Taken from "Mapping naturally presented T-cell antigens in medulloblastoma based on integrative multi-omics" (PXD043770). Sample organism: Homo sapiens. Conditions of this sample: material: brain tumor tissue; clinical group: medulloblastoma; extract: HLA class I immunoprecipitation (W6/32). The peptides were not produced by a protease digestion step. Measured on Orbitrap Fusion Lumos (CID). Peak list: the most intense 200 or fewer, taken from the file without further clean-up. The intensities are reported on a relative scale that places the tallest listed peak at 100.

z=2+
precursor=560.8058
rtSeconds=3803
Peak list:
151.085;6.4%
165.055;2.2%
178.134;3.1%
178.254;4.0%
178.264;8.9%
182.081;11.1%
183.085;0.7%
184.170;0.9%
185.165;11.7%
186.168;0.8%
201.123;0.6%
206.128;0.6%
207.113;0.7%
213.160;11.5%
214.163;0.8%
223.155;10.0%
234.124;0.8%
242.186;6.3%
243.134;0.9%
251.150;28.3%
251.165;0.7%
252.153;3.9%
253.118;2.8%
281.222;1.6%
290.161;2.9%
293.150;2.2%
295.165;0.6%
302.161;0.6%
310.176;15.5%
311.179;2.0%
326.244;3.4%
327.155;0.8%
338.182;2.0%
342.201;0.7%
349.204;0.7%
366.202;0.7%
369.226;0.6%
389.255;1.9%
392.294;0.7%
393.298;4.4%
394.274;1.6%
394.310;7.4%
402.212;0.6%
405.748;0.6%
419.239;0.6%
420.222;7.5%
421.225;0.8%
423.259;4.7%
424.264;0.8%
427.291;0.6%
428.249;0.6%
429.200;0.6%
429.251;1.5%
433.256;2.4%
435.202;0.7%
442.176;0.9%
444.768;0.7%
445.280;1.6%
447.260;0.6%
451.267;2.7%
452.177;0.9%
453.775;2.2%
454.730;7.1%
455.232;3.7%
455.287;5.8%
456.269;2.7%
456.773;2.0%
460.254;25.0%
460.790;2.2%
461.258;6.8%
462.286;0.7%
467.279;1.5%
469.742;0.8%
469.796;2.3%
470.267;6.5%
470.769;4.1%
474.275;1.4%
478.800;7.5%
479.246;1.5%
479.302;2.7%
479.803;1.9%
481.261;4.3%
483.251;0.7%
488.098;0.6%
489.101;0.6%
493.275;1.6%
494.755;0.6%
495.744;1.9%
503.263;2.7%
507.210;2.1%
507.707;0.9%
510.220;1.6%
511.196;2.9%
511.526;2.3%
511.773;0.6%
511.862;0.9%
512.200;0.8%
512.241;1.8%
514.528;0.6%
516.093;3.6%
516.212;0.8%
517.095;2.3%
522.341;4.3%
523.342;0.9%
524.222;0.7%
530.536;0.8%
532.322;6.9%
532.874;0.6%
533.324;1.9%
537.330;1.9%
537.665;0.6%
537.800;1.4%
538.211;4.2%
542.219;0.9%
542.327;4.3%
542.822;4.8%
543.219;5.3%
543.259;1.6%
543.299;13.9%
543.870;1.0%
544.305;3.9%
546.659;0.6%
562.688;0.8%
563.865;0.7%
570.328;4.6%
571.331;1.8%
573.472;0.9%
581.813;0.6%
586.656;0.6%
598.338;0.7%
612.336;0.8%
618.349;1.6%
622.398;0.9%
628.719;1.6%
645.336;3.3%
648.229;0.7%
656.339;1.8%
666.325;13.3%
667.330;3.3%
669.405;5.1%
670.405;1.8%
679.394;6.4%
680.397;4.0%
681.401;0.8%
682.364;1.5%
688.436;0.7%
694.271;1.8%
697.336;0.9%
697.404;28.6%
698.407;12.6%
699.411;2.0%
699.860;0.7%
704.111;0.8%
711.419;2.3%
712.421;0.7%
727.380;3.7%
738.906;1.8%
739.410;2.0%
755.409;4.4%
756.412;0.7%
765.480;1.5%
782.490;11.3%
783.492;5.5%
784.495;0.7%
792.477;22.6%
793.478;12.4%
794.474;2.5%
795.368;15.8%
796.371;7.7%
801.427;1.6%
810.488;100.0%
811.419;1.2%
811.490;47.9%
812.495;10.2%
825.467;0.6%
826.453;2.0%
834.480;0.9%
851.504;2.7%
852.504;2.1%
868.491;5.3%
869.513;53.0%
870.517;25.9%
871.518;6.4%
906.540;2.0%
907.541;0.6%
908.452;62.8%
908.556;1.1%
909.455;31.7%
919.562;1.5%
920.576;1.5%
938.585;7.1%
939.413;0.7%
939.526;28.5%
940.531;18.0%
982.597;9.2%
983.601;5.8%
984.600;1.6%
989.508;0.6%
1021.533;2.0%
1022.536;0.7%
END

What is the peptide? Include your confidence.
1. VLLEYHIAY	99%

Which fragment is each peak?
y1	182.081
y1+i	183.085
a2	185.165
a2+i	186.168
b2	213.160
b2+i	214.163
y2	253.118
b3	326.244
y3	366.202
a4	427.291
y7^2	454.730
y7^2+i	455.232
b4	455.287
b8^2	470.267
b8^2+i	470.769
y4	503.263
internal LEYH	543.259
b5	618.349
y5	666.325
y5+i	667.330
b6	755.409
b6+i	756.412
y6	795.368
y6+i	796.371
b7	868.491
y7	908.452
y7+i	909.455
b8	939.526
b8+i	940.531
y8	1021.533
y8+i	1022.536

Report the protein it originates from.
RNA-binding protein FXR1 (FXR1, P51114), residues 349 to 357.

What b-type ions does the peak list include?
b2, b3, b4, b5, b6, b7 and b8.